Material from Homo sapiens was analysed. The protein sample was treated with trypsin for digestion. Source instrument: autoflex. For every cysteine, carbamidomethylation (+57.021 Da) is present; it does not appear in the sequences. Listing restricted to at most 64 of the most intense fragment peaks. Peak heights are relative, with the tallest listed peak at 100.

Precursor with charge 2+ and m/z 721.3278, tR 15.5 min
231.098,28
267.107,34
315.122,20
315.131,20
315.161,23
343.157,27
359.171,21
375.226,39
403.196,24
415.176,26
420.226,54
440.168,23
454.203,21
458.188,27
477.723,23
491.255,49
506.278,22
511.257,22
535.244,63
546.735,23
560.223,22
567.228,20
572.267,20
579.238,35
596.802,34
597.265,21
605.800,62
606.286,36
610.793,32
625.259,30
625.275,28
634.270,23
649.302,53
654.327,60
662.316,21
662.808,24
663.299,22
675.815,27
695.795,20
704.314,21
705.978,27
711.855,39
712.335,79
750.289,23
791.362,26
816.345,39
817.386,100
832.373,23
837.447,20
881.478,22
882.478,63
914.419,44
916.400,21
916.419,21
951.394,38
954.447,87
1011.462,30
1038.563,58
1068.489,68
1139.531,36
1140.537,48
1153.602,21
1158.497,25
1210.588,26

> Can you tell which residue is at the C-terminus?
Lysine, i.e. K.

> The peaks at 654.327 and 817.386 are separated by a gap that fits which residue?
The observed gap, 163.059, agrees with the residue mass of tyrosine (Y), 163.063.

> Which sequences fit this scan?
{"SGSAAGGHYYACIK": 0.99}

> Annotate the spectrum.
403.196 y(3)-NH3+; 420.226 y(3)+; 477.723 y(7)++; 491.255 y(4)+; 597.265 y(11)-NH3++; 625.275 b(8)+; 649.302 y(12)++; 654.327 y(5)+; 712.335 prec-H2O++; 817.386 y(6)+; 951.394 b(10)+; 954.447 y(7)+; 1011.462 y(8)+; 1068.489 y(9)+; 1139.531 y(10)+; 1140.537 y(10)+ isotope

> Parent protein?
Ubiquitin carboxyl-terminal hydrolase 47 (USP47, Q96K76), residues 496 to 509.

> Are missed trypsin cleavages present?
None were missed.

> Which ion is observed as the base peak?
m/z 817.386 = y(6)+; the last 6 residues (YYACIK), charge 1+.

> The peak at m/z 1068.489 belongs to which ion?
Assignment for m/z 1068.489: y(9)+, i.e. the last 9 residues (GGHYYACIK), charge 1+.